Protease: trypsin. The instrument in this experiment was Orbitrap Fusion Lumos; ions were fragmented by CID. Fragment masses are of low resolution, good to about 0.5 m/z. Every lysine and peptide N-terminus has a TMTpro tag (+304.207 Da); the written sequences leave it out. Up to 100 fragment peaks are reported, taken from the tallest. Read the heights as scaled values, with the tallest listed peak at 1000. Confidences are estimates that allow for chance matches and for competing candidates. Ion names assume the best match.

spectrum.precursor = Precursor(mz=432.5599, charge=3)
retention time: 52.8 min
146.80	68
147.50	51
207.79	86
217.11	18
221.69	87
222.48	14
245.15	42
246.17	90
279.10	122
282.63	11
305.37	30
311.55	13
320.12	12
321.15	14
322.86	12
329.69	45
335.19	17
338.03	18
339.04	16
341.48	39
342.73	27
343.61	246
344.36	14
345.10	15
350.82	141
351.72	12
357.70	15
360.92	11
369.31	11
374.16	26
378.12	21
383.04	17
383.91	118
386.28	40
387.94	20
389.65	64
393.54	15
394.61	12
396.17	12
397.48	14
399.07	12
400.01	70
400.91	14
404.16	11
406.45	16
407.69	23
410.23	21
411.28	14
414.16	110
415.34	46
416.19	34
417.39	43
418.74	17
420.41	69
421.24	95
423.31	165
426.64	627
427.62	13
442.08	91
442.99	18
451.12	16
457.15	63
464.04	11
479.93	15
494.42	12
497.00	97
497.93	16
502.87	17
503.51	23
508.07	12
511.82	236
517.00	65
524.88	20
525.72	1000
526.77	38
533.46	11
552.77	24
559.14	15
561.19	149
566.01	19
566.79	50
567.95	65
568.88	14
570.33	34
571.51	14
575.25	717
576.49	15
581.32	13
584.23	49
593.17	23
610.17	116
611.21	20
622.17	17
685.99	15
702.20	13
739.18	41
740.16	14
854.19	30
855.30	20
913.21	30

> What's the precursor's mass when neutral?
Taking the proton mass 1.00728 off the m/z and then multiplying by 3 gives 1294.658 Da.

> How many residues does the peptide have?
Peptide length = 8 residues.

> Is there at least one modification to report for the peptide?
None.

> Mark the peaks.
y1 +Q 146.80; y2 +V 246.17; y4 +NH 497.00; y5 +I 610.17; y6 +E 739.18; y7 +D 854.19; b1 +H 442.08; b1(2+) 221.69; b2(2+) +D 279.10; b3(2+) +E 343.61; b4(2+) +I 400.01; b5 +N 913.21; b5(2+) 457.15; b6(2+) +H 525.72; b6(3+) 350.82; b7(2+) +V 575.25; b7(3+) 383.91; a1 414.16; precursor-18(3+) 426.64; b1 isotope 442.99; y4 isotope 497.93; y5 isotope 611.21; y6 isotope 740.16; y7 isotope 855.30

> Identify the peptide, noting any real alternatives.
HDEINHVQ
Estimated confidence: 99%

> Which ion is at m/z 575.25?
The ion b7(2+) accounts for m/z 575.25: the first 7 residues (HDEINHV), charge 2+.

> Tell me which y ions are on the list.
y1, y2, y4, y5, y6 and y7.